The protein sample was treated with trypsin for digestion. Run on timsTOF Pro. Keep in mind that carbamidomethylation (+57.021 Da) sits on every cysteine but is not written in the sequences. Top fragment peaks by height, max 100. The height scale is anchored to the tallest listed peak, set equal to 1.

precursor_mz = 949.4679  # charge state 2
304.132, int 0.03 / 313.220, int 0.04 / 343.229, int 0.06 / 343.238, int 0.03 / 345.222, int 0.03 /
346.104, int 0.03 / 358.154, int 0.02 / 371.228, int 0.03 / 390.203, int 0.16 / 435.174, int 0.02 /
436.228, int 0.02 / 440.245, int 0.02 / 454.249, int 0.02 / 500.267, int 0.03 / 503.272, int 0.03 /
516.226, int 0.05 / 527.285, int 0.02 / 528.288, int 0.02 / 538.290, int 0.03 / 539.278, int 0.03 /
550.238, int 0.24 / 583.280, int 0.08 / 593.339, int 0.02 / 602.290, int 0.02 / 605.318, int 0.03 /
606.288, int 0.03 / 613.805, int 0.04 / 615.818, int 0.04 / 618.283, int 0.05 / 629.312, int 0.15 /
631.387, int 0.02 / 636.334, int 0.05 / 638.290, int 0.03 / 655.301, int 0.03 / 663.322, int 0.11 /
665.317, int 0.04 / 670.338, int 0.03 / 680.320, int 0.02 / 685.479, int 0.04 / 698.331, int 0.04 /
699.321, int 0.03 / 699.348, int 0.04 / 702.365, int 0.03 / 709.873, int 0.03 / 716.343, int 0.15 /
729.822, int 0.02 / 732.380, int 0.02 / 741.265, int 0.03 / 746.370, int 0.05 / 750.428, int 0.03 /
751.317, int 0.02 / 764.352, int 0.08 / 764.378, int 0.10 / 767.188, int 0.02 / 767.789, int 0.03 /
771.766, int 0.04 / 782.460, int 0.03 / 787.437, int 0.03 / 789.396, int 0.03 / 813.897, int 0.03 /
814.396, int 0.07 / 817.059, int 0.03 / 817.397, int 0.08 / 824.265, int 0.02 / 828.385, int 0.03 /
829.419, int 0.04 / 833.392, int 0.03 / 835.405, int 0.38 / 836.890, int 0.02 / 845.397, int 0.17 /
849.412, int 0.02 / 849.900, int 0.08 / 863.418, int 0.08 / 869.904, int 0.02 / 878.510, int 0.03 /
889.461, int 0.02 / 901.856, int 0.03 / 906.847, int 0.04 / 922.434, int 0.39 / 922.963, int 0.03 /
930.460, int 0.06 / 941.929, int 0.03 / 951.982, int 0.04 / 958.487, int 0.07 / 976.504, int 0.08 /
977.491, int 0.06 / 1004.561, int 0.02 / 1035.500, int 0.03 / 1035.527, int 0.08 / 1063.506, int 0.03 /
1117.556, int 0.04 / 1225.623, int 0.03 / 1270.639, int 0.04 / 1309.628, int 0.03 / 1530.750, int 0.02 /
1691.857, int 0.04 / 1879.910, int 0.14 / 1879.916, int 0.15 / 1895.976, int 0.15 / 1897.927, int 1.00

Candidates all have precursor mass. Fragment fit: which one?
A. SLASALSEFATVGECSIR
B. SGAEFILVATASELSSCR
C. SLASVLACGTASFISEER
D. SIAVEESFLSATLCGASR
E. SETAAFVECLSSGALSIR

Answer: D
The b and y ions that match come to 3 for A, 0 for B, 2 for C, 16 for D and 0 for E.

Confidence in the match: very strong
Annotation: {"371.23": "b4", "390.20": "y4", "500.27": "b5", "550.24": "y5", "583.28": "y11-NH3++", "629.31": "b6", "663.32": "y6", "698.33": "b7-H2O", "716.34": "b7", "746.37": "y7-H2O", "764.35": "y14++", "764.38": "y7", "813.90": "y15++", "817.40": "y8-H2O", "835.41": "y8", "845.40": "b8-H2O", "849.41": "y16++", "863.42": "b8", "922.43": "y9", "958.49": "b9-H2O", "976.50": "b9", "1035.53": "y10", "1897.93": "precursor"}